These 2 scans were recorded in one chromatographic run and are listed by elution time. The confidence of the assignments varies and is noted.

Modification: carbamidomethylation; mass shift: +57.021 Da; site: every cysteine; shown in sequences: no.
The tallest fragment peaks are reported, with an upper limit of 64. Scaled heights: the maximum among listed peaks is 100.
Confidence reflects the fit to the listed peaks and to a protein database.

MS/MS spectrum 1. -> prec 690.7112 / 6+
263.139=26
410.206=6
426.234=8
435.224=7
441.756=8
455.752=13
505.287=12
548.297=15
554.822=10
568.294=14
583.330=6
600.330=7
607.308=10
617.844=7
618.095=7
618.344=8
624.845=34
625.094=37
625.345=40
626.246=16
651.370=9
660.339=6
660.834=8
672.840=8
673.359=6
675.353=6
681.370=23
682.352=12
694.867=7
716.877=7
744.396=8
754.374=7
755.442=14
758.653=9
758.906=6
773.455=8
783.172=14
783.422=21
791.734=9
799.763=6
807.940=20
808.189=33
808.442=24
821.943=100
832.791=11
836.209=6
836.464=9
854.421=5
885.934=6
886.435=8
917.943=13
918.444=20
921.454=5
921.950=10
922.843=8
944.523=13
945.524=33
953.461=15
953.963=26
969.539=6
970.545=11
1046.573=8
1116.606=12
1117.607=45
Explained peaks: 568.294 y10^2, 660.339 y12^2, 716.877 y13^2, 821.943 y15^2, 548.297 y15^3, 455.752 b8^2, 505.287 b9^2, 554.822 b10^2, 583.330 b11^2, 799.763 b22^3, 832.791 b23^3, 969.539 b27^3
Possible identities:
* SPEQKNILVVGPVPGKKYSEM[+15.9949]VVPILSPDPAKNKNVSY picked at isotope +1 (confidence 60%)
* something unlisted (confidence 40%)

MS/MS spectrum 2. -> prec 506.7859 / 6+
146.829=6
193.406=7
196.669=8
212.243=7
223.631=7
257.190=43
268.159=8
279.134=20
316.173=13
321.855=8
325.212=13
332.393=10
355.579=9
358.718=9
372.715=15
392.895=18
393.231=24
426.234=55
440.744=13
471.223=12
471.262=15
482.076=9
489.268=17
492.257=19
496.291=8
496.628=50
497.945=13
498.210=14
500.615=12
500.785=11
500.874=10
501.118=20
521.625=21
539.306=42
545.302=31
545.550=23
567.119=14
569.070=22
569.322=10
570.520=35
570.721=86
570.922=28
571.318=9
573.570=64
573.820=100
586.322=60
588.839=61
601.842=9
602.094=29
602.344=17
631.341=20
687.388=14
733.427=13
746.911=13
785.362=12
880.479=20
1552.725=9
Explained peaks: 325.212 y5^2, 539.306 y9^2, 588.839 y10^2, 392.895 y10^3, 497.945 y13^3, 521.625 y14^3, 631.341 b6, 316.173 b6^2, 372.715 b7^2, 687.388 b13^2, 393.231 y10^3 M+1
Possible identities:
* SVKTTNLLEKASTVADSIVDALEKRKAF picked at isotope +1 (confidence 90%)
Calculated mass: 3033.6710 Da | Explained intensity: 20% | Backbone bonds with an ion: 8 of 27 | Residues whose order the peaks leave open: S1-N6, L8-T13, D16-I18, D20-E23, K24-F28

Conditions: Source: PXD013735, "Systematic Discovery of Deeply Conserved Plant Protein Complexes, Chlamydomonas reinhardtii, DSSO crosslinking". The sample analysed here came from Chlamydomonas reinhardtii. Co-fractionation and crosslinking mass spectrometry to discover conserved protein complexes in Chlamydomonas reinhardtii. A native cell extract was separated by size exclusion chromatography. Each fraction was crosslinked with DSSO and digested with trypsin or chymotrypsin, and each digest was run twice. Digestion of the proteins employed chymotrypsin. MS instrument: Orbitrap Fusion Lumos | fragmentation: CID.